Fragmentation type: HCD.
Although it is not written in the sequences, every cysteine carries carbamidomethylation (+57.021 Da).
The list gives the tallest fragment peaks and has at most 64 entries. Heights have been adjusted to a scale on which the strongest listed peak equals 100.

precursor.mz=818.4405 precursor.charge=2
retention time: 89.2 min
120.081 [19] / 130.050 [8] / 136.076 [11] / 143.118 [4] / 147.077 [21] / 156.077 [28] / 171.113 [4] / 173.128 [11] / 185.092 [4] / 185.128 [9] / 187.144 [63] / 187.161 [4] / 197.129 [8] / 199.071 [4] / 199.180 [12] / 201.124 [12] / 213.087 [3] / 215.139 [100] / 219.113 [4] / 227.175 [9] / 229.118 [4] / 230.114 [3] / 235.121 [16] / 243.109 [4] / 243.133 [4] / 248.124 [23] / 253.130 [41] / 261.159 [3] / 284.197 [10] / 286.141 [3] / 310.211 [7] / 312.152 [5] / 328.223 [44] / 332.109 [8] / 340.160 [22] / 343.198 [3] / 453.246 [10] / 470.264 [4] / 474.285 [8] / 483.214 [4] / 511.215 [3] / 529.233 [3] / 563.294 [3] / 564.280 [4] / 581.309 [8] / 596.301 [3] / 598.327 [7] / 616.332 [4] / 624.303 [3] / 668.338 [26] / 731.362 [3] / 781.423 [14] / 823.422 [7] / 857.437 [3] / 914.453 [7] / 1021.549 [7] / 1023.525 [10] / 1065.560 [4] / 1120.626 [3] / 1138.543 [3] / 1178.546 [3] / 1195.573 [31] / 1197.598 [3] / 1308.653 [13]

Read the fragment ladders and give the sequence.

The 2+ precursor ion, m/z 818.4405, has neutral mass 1634.866 Da.

y series read C-terminus first; origin at water plus a proton (19.018):
y1 156.077: +137.059 = H
y2 253.130: +97.053 = P
y3 340.160: +87.030 = S
y4 453.246: +113.086 = L/I
y5 581.309: +128.063 = Q
y6 668.338: +87.029 = S
y7 781.423: +113.085 = L/I
y9 1023.525: +242.102 = a mass that would fit N + Q
y10 1138.543: +115.018 = D
y11 1195.573: +57.030 = G
y12 1308.653: +113.080 = L/I
Taking the last y ion from MH+ leaves 327.22 = unidentified residues

b ions: N-terminus first, starting mass one proton (1.007):
b2 215.139: +214.132 = a mass that would fit L/I + T
b3 328.223: +113.084 = L/I

Reading, N- to C-terminus: [214.132 Da]LLGD[242.102 Da]LSQLSPH (unresolved stretches are given as masses). Read L as L or I.

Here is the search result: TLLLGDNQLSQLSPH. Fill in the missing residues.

214.132 = TL (calculated 214.132)
242.102 = NQ (calculated 242.102)
The peptide's calculated mass is 1634.863 Da.

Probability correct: 0.99
What each peak is:
* 215.139 = b2
* 187.144 = a2
* 328.223 = b3
* 253.130 = y2
* 1195.573 = y11
* 156.077 = y1
* 668.338 = y6
* 340.160 = y3
* 235.121 = y2-18
* 781.423 = y7
* 1308.653 = y12
* 199.180 = LL-28 internal
* 201.124 = LS internal
* 173.128 = LS-28 internal
* 1023.525 = y9
* 453.246 = y4
* 284.197 = LLG internal
* 227.175 = LL internal
* 581.309 = y5
* 197.129 = b2-18
* 310.211 = b3-18
* 143.118 = LG-28 internal
* 185.092 = SP internal
* 564.280 = y5-17
* 243.109 = NQ internal
* 171.113 = LG internal
* 286.141 = LGD internal
* 563.294 = y5-18
* 1178.546 = y11-17
* 1138.543 = y10